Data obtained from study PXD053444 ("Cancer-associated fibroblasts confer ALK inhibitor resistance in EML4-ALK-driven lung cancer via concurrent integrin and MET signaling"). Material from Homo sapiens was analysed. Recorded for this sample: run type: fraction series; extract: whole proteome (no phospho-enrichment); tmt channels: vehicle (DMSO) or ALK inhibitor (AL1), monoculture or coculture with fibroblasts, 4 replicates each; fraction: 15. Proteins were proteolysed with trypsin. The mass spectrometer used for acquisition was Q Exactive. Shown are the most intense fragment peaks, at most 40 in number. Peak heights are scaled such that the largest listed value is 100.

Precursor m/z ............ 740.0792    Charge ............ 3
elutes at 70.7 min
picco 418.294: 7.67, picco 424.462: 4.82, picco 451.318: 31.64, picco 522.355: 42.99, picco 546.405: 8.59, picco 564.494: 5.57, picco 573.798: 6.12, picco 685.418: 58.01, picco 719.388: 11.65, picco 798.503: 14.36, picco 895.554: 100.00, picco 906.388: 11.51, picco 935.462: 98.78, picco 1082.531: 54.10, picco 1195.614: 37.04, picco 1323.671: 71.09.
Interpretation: (+304.21)-LEGDSEFLQPLYAK(+304.21)
Match confidence: firm
Elemental formula: C90[13C]14H162N18[15N]4O30; Theoretical neutral mass: 2217.2178 Da; Precursor mass error: -0.9 ppm; Backbone bonds with an ion: 10 of 13; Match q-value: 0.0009; Source protein: Delta-sarcoglycan (SGCD, Q92629); Protein positions: 78-91
Annotated peaks: b1 (418.294), y1 (451.318), y2 (522.355), y3 (685.418), b4 (719.388), y4 (798.503), y5 (895.554), b6 (935.462), b7 (1082.531), b8 (1195.614), b9 (1323.671)